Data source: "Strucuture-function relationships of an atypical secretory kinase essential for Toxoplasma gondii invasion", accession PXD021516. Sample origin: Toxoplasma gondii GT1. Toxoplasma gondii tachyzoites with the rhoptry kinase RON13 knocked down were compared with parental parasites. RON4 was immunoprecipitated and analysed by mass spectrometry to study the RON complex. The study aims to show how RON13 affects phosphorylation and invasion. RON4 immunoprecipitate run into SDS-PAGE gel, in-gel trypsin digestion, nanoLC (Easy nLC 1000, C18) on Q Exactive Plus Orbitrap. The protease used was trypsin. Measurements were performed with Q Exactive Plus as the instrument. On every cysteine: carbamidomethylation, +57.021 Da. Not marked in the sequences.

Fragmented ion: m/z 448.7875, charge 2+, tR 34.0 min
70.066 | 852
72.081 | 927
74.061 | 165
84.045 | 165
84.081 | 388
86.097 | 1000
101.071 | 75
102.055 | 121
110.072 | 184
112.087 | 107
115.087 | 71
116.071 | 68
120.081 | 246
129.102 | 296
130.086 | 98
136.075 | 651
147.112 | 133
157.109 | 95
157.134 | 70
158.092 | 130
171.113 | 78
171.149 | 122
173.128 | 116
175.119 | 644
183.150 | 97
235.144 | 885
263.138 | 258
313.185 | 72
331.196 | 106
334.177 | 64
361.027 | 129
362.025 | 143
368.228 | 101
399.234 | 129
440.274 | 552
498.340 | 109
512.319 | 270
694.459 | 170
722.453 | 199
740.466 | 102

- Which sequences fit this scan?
    RLELPLR, 90%

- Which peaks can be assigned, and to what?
  175.12 y1 +R; 498.34 y4 +LPL; 740.47 y6 +LE; 399.23 b3 +RLE; 512.32 b4 +L; 722.45 b6 +PL; 157.11 y1-H2O; 158.09 y1-NH3; 368.23 y3-NH3; 694.46 a6; 440.27 prec-NH3 2+; 70.07 immonium P; 84.05 immonium E-H2O; 86.10 immonium L/I; 102.06 immonium E; 112.09 immonium R-NH3

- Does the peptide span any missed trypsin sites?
  1, namely after R1.

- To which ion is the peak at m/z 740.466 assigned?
  Ion: y6. m/z: 740.466. Corresponds to the last 6 residues (LELPLR), charge 1+.

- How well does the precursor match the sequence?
  Against the calculated m/z of 448.7874, the error is +0.1 ppm.

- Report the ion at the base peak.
  Ion: immonium L/I. m/z: 86.097. Corresponds to the immonium ion of leucine or isoleucine.